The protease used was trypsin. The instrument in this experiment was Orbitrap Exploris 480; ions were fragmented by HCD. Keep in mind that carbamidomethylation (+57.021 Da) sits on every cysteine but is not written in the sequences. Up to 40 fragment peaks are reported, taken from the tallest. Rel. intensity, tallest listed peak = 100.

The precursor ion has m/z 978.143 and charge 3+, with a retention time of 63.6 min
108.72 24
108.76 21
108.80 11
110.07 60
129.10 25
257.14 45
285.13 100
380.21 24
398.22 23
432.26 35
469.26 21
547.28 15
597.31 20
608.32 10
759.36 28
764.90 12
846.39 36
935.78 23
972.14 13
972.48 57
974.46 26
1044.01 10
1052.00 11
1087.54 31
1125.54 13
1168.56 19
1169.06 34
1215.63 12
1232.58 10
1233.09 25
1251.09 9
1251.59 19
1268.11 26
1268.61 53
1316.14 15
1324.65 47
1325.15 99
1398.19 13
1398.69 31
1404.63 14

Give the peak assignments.
y3 = 432.26, y4 = 547.28, y6 = 759.36, y7 = 846.39, y8 = 974.46, y9 = 1087.54, y10 = 1215.63, y10++ = 608.32, y13++ = 764.90, y20++ = 1168.56, y21++ = 1232.58, y22++ = 1268.11, y23++ = 1324.65, y24++ = 1398.19, b2 = 285.13, b3 = 398.22, b4 = 469.26, b5 = 597.31, b12 = 1404.63, b18++ = 1044.01, b22++ = 1251.09, y1-H2O = 129.10, y12-NH3 = 1398.69, y23-NH3++ = 1316.14, b3-H2O = 380.21, a2 = 257.14, p-H2O+++ = 972.14, p-NH3+++ = 972.48, immonium H = 110.07, y20++ M+1 = 1169.06, y21++ M+1 = 1233.09, b22++ M+1 = 1251.59, y22++ M+1 = 1268.61, y23++ M+1 = 1325.15

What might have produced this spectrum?
HFLAQSFNTNEDIAEKLQSPDDERK - 99%

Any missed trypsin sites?
The missed-cleavage count is 2, with no cut after K16 and R24.

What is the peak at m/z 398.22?
The peak at m/z 398.22 belongs to b3, i.e. the first 3 residues (HFL), charge 1+.